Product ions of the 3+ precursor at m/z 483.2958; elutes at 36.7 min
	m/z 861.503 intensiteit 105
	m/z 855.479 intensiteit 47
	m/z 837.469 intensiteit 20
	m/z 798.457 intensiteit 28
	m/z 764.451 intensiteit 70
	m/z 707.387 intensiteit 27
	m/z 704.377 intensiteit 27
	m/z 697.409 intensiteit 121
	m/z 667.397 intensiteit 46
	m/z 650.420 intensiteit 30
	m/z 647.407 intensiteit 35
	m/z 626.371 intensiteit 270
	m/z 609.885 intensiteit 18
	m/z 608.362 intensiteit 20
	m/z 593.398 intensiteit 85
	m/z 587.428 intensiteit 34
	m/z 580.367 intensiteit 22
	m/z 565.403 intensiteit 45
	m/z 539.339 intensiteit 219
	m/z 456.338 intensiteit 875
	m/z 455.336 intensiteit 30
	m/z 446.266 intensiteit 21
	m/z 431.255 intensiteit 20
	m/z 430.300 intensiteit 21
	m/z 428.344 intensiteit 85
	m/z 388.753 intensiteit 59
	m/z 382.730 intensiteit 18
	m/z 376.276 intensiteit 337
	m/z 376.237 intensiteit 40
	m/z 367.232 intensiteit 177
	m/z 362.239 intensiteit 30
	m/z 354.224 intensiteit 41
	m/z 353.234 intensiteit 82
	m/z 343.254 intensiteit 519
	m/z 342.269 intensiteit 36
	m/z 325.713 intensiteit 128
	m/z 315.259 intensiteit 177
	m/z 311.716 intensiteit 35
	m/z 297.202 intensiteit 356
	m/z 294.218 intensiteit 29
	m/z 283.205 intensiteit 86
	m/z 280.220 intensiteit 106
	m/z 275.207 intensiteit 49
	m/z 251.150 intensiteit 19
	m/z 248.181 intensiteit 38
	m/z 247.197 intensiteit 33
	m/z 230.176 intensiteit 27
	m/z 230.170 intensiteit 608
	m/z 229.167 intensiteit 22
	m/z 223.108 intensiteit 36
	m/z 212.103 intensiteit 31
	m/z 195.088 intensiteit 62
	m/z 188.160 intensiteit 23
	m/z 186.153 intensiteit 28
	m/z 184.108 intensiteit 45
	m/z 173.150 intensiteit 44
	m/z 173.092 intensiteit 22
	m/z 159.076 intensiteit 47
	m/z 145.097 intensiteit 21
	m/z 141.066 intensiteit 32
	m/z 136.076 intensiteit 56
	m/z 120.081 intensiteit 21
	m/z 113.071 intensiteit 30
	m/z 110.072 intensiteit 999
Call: [TMT6plex]-IIHGTASYK[TMT6plex]
Probability: 0.99
Other candidates: none
Chemical formula: C61[13C]8H112N14[15N]2O17
Monoisotopic mass: 1446.8600 Da
Explained intensity: 80%
Cleavages seen: 8 of 8
Protein match: Ensconsin (MAP7, Q14244)
Position in protein: 287-295
Precursor neutral mass: 1446.866 Da
Residues the ladder does not order: none
Ion assignments: imm. H at 110.07 | b(2) at 456.34 | tag ion at 230.17 | b(1) at 343.25 | b(3)^2 at 297.20 | y(1) at 376.28 | y(3) at 626.37 | y(2) at 539.34 | a(1) at 315.26 | b(5)-18^2 at 367.23 | b(4)^2 at 325.71 | y(4) at 697.41 | a(2) at 428.34 | b(3) at 593.40 | int. HG at 195.09 | imm. Y at 136.08 | int. GT at 159.08 | y(6) at 855.48 | a(3) at 565.40 | b(5)^2 at 376.24 | int. GT-18 at 141.07 | b(4) at 650.42 | y(5) at 798.46 | int. TA at 173.09 | int. TA-28 at 145.10 | b(7)-18^2 at 446.27 | y(6)-18 at 837.47 | y(3)-18 at 608.36 | int. IH at 251.15

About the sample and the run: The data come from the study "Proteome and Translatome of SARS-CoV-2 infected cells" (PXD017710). Biological source: Homo sapiens. The sample: run type: fraction series; material: cells; fraction: 8. The sample was digested using trypsin. Mass spectrometer: Q Exactive HF. Fragmentation method: HCD.